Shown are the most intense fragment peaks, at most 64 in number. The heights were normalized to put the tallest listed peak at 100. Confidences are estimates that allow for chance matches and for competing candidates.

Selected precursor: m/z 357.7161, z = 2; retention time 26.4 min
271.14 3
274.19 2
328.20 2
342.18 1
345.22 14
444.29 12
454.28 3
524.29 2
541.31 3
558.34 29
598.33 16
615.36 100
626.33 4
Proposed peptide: VGNVAVR
Probability: 0.99
Lower-ranked matches: none in contention
Formula: C30H55N11O9
Monoisotopic mass: 713.4184 Da
Mass error: -1.1 ppm
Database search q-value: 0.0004
Protein: Tail fiber protein (A0A6M4B7C7)
Observed mass: 713.418 Da
Ions assigned:
271.14 3 b3
274.19 2 y2
328.20 2 y3-NH3
342.18 1 int(GNVA)
345.22 14 y3
444.29 12 y4
454.28 3 unassigned
524.29 2 unassigned
541.31 3 y5-NH3
558.34 29 y5
598.33 16 y6-NH3
615.36 100 y6
626.33 4 unassigned

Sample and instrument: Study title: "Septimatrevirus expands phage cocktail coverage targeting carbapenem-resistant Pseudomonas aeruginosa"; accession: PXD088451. The protein sample was treated with trypsin for digestion. Instrument = timsTOF HT.